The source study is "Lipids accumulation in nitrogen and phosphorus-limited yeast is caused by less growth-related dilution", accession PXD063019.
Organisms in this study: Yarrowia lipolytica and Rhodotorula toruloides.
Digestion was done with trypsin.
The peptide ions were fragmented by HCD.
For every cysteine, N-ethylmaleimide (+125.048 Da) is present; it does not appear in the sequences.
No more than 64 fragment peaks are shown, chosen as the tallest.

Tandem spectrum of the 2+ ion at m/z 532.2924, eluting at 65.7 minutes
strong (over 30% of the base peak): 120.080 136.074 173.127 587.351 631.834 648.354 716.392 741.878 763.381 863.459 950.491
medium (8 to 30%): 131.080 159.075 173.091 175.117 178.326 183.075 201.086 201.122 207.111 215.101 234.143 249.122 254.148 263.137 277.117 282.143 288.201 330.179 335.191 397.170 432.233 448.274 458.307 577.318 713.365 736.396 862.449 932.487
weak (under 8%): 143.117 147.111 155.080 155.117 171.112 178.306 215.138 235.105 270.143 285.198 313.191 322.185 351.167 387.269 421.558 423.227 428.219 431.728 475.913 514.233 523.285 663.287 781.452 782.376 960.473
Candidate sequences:
1. LSFEEAVLR, probability 99%
Bonds covered: 8 of 8 | Precursor neutral mass: 1062.570 Da | Residues the ladder does not order: none
Identified fragments:
863.46 → y7
950.49 → y8
716.39 → y6
587.35 → y5
120.08 → immonium F
173.13 → a2
432.23 → y7^2
201.12 → b2
458.31 → y4
277.12 → internal-FE
201.09 → internal-EA
173.09 → internal-EA-CO
175.12 → y1
330.18 → b3-H2O
183.08 → internal-EA-H2O
249.12 → internal-FE-CO
207.11 → internal-SF-CO
288.20 → y2
932.49 → y8-H2O
387.27 → y3
523.29 → parent-H2O^2
171.11 → internal-AV
423.23 → y7-H2O^2
235.11 → internal-SF
143.12 → internal-AV-CO